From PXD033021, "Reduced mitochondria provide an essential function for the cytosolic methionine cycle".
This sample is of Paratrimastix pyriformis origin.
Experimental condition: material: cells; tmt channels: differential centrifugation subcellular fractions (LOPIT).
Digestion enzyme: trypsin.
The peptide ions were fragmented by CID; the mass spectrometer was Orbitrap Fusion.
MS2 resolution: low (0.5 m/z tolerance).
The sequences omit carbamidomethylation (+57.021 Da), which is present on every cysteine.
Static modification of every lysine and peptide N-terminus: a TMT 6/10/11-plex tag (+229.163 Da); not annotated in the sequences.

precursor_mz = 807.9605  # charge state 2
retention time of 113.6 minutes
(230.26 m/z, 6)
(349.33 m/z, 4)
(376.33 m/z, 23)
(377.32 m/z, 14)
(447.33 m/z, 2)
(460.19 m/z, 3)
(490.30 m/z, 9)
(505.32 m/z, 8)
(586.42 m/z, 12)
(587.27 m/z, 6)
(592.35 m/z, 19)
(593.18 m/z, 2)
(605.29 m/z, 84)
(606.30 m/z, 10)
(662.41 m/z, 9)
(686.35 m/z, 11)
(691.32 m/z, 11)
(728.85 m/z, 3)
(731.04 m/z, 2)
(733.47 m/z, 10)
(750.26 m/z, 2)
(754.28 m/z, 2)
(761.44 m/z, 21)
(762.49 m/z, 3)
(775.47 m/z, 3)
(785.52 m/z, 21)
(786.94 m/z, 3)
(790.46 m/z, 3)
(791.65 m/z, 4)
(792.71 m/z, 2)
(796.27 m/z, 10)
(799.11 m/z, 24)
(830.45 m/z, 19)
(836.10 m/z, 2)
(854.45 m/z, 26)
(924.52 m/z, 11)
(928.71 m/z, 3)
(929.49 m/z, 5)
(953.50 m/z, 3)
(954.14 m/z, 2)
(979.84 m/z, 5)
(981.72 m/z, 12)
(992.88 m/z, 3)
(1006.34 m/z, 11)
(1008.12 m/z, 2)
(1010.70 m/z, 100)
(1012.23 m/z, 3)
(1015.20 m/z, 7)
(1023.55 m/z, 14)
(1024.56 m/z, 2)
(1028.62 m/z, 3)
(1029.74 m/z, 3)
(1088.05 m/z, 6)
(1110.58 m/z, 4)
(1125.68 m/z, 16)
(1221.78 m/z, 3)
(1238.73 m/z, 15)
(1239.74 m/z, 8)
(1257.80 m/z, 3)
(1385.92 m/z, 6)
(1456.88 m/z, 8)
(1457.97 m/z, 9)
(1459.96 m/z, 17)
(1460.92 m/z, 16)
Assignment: FLDGVYVSEK
Certainty: 0.99
Next best: -
Error: -0.4 ppm
Cleavages seen: 9 of 9
From protein: 60S ribosomal protein L9 (PAPYR_7380, A0ABQ8UD58)
Residues whose order the peaks leave open: none
Interpreted peaks: 376.33 is y1, 505.32 is y2, 592.35 is y3, 691.32 is y4, 854.45 is y5, 953.50 is y6, 1010.70 is y7, 1125.68 is y8, 1238.73 is y9, 490.30 is b2, 605.29 is b3, 662.41 is b4, 761.44 is b5, 924.52 is b6, 1023.55 is b7, 1110.58 is b8, 349.33 is a1, 733.47 is a5, 799.11 is precursor-H2O++, 593.18 is y3 iso1, 606.30 is b3 iso1, 762.49 is b5 iso1, 1024.56 is b7 iso1